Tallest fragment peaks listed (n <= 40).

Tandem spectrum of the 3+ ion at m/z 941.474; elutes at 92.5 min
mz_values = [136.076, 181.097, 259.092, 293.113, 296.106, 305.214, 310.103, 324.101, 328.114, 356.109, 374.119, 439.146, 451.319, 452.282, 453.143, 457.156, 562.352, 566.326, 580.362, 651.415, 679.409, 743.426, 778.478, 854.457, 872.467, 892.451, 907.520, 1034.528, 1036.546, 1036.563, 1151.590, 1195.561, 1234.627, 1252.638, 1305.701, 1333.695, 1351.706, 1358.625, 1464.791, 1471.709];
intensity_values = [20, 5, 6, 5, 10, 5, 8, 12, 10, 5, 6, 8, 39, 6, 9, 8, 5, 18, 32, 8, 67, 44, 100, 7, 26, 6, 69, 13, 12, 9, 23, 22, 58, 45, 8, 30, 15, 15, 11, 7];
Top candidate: [+304.2071]-FNIVEEDTVLYC[+57.0215]YEYEK[+304.2071]
Assignment confidence: 0.99
Alternative assignments: none close
Elemental formula: C117[13C]14H194N22[15N]4O40S
Matched intensity: 90%
Cleavages seen: 15 of 16
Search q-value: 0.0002
Protein match: Connector enhancer of kinase suppressor of ras 2 (Cnksr2, Q9Z1T4)
Protein positions: 403-419
Observed mass: 2821.400 Da
Annotated peaks:
immonium Y: 136.076
int(EE): 259.092
int(YE): 293.113
int(YC[+57.0215]-CO): 296.106
whole tag: 305.214
int(YC[+57.0215]): 324.101
int(EED-H2O): 356.109
int(EED): 374.119
y_1: 451.319
b_1: 452.282
int(C[+57.0215]YE): 453.143
y_2-H2O: 562.352
b_2: 566.326
y_2: 580.362
a_3: 651.415
b_3: 679.409
y_3: 743.426
b_4: 778.478
y_4-H2O: 854.457
y_4: 872.467
b_5: 907.520
b_6: 1036.563
b_7: 1151.590
y_6: 1195.561
b_8-H2O: 1234.627
b_8: 1252.638
b_9-H2O: 1333.695
b_9: 1351.706
y_7: 1358.625
b_10: 1464.791
y_8: 1471.709

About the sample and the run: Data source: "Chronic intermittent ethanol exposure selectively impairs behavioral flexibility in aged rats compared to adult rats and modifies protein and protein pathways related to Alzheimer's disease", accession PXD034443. The sample is from Rattus norvegicus. Sample conditions: material: hippocampus; time: aged (70 weeks old at start); tmt mix: ethanol gavage and water gavage rats; fraction: 21. Proteins were subjected to digestion with trypsin. Mass spectrometer used: Q Exactive HF.